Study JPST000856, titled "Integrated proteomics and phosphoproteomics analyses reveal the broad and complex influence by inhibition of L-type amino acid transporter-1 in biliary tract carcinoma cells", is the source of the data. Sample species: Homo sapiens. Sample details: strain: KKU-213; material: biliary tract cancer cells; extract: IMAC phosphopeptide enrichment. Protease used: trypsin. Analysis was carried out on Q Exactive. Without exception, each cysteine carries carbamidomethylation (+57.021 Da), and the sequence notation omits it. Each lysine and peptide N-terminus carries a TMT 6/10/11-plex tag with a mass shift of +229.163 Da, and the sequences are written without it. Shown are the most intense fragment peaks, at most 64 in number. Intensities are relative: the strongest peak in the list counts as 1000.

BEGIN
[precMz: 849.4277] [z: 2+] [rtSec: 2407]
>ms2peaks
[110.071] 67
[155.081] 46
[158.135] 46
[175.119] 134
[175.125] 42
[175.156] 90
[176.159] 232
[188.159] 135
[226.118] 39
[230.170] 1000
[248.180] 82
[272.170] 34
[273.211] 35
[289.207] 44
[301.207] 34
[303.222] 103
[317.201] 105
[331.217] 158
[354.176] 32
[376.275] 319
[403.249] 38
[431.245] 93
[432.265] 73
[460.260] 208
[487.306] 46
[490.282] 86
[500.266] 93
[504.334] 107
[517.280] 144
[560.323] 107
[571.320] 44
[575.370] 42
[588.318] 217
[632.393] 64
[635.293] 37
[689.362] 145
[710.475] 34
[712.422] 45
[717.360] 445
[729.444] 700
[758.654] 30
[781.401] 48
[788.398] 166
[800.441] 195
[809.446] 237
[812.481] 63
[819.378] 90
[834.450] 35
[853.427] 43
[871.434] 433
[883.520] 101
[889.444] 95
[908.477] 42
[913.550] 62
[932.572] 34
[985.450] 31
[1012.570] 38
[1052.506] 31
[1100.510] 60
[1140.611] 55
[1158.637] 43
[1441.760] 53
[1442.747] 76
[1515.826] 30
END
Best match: TEGAEAT[Phospho]PGAQK
Confidence in the match: very high
Mods: phosphorylation on T7
Chemical formula: C63[13C]8H119N16[15N]2O27P
Error: -1.8 ppm
Source protein: Gamma-interferon-inducible protein 16 (IFI16, Q16666)
Residues: 117-128
Species: Homo sapiens
Precursor neutral mass: 1696.841 Da
Residues the ladder does not order: none
Matched peaks:
ion	m/z
y1	376.275
y2	504.334
y3	575.370
y4	632.393
y5	729.444
b1	331.217
b2	460.260
b3	517.280
b4	588.318
b5	717.360
b6	788.398
y2-NH3	487.306
y5-NH3	712.422
y6-H3PO4	812.481
y7-H3PO4	883.520
y10-H3PO4	1140.611
b7-H3PO4	871.434
a1	303.222
a2	432.265
a4	560.323
a5	689.362
precursor-H3PO4²⁺	800.441
PG internal	155.081
PGA internal	226.118
PGAQ internal	354.176
tag ion	230.170